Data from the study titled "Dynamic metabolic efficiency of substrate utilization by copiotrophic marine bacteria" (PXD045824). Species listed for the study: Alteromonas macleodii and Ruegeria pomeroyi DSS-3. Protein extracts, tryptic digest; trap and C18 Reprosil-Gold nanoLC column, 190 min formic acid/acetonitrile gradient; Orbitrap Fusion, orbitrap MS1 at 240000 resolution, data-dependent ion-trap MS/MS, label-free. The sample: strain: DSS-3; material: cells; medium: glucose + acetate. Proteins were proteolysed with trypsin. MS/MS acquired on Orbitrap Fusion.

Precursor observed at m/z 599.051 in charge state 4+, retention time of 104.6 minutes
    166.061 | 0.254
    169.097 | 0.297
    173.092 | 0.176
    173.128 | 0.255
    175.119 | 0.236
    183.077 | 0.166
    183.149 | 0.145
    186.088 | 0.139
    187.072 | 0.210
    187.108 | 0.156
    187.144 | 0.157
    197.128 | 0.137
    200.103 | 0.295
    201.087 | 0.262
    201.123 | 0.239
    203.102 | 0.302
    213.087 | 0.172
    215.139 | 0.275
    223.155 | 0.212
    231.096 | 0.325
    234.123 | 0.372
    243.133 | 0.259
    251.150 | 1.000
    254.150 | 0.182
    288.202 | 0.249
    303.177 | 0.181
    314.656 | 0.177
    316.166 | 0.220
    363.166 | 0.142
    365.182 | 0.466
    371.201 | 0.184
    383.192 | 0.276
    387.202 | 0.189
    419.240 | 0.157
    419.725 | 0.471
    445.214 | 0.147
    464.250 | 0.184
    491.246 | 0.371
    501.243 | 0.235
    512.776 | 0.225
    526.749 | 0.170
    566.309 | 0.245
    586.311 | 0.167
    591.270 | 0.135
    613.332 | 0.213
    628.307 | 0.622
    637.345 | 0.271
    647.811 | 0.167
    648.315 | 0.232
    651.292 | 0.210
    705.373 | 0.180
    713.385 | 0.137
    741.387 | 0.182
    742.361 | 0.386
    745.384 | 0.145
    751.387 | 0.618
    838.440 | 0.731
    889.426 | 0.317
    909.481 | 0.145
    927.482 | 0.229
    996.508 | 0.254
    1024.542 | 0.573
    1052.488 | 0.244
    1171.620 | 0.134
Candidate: VNATLTEMYAQFPNTVEISHK (0.90)
PTMs: none; Chemical formula: C106H165N27O34S; Calculated mass: 2392.1733 Da; Intensity explained: 12%; Source protein: Twin-arginine translocation pathway signal sequence domain protein, putative (SPO2077, Q5LRP8); Position in protein: 43-63; Protein's organism: Ruegeria pomeroyi; Precursor neutral mass: 2392.175 Da
Assigned peaks:
- 371.201: y(3)
- 613.332: y(5)
- 927.482: y(8)
- 464.250: y(8)^2
- 1024.542: y(9)
- 512.776: y(9)^2
- 1171.620: y(10)
- 586.311: y(10)^2
- 909.481: y(8)-H2O
Looks chimeric with: EGLTVLEYFNSTHGAR, charge 3, m/z 598.63; its peaks: y(1) 175.119, b(2) 187.072, y(3) 303.177, y(7) 742.361, y(8) 889.426, y(9) 1052.488